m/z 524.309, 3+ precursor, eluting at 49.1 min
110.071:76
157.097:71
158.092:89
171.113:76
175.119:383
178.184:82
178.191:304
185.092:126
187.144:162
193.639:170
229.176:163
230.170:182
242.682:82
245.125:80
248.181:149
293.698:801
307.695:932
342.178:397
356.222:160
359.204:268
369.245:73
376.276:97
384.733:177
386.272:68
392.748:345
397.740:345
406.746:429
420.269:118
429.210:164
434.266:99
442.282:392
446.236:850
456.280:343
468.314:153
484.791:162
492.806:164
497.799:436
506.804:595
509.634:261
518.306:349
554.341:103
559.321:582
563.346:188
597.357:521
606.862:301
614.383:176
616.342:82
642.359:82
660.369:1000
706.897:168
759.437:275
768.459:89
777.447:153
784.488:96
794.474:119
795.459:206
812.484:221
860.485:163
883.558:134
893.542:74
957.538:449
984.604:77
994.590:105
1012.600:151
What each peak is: y1 +R (175.119), y3 +PS (359.204), y4 +S (446.236), y5 +I (559.321), y6 +T (660.369), y7 +V (759.437), y8 +T (860.485), y9 +P (957.538), b1 +[+229.1629]-R (386.272), b1++ (193.639), b3 +VE (614.383), b3++ (307.695), b4++ +P (356.222), b5 +T (812.484), b5++ (406.746), b6++ +V (456.280), b7 +T (1012.600), b7++ (506.804), b8++ +I (563.346), b9++ +S (606.862), y1-NH3 (158.092), y2-NH3 (245.125), y3-NH3 (342.178), y4-NH3 (429.210), y6-H2O (642.359), b2-NH3 (468.314), b3-NH3 (597.357), b5-H2O (794.474), b5-NH3 (795.459), b5-H2O++ (397.740), b6-H2O (893.542), b7-H2O (994.590), b7-H2O++ (497.799), b8-H2O++ (554.341), a5 (784.488), a7 (984.604), precursor-H2O+++ (518.306), SP-CO internal (157.097), SP internal (185.092), cleaved tag (230.170)
Top candidate: [+229.1629]-RVEPTVTISPSR (0.99)
Modified residues: a TMT 6/10/11-plex tag on the N-terminus
Formula: C65[13C]4H120N19[15N]O21
Calculated monoisotopic mass: 1569.9041 Da
Backbone bonds with an ion: 9 of 11
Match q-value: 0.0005
Protein: HLA class II histocompatibility antigen, DQ beta 1 chain (HLA-DQB1, P01920)
Protein positions: 126-137
Taxon: Homo sapiens
Observed mass: 1569.905 Da

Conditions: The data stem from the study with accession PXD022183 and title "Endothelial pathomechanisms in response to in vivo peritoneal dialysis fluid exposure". Sample source (organism): Homo sapiens. Digestion was done with trypsin. The fragmentation method was HCD, and the measurements were made on Q Exactive.